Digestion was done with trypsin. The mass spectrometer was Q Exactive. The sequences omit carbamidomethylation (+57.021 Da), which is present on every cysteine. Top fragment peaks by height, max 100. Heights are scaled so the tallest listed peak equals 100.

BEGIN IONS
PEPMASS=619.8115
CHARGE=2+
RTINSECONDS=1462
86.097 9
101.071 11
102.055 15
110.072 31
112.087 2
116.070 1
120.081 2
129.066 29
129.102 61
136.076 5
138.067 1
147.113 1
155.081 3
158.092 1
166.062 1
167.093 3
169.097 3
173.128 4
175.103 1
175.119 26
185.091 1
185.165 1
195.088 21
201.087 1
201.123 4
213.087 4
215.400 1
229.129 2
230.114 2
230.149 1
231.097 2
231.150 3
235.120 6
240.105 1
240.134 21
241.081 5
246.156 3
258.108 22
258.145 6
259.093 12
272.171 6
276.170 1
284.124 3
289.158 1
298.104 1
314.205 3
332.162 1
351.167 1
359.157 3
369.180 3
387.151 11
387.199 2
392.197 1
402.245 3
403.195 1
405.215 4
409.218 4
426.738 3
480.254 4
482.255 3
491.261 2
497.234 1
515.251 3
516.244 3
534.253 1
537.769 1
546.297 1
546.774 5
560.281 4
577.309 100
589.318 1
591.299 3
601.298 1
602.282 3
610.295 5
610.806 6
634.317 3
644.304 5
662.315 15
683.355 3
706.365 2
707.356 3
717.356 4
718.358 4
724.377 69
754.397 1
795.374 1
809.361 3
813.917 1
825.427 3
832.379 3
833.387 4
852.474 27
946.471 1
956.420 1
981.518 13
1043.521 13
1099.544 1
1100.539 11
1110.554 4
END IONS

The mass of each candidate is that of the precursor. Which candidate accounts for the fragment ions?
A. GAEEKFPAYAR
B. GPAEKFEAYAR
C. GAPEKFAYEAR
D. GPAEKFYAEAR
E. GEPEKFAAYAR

Pick A, GAEEKFPAYAR. The b and y ions that match come to 19 for A, 7 for B, 6 for C, 5 for D and 7 for E.

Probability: 0.99
Peak identities:
101.07: a(2)
102.06: immonium E
112.09: immonium R-17
120.08: immonium F
129.07: b(2)
136.08: immonium Y
158.09: y(1)-17
169.10: int(PA)
175.12: y(1)
201.09: int(AE)
229.13: y(2)-17
230.11: a(3)
230.15: int(EK-28)
231.10: int(EE-28)
240.13: int(EK-18)
241.08: int(EE-18)
246.16: y(2)
258.11: b(3)
258.15: int(EK)
259.09: int(EE)
276.17: int(KF)
289.16: y(5)(2+)
332.16: int(PAY)
359.16: a(4)
387.15: b(4)
392.20: y(3)-17
403.20: int(PAYA)
405.22: int(EKF)
409.22: y(3)
426.74: y(7)(2+)
480.25: y(4)
482.26: y(8)-18(2+)
491.26: y(8)(2+)
497.23: b(9)(2+)
515.25: b(5)
534.25: int(EEKF)
546.77: y(9)-18(2+)
560.28: y(5)-17
577.31: y(5)
591.30: y(10)(2+)
610.81: precursor-18(2+)
634.32: a(6)
644.30: b(6)-18
662.32: b(6)
707.36: y(6)-17
724.38: y(6)
852.47: y(7)
981.52: y(8)
1110.55: y(9)
Another precursor seems to contribute: HGPLDEADQVR, charge 2, m/z 618.80; its peaks: b(2) 195.09, y(3) 402.25, y(6) 717.36, y(7) 832.38, y(10) 1099.54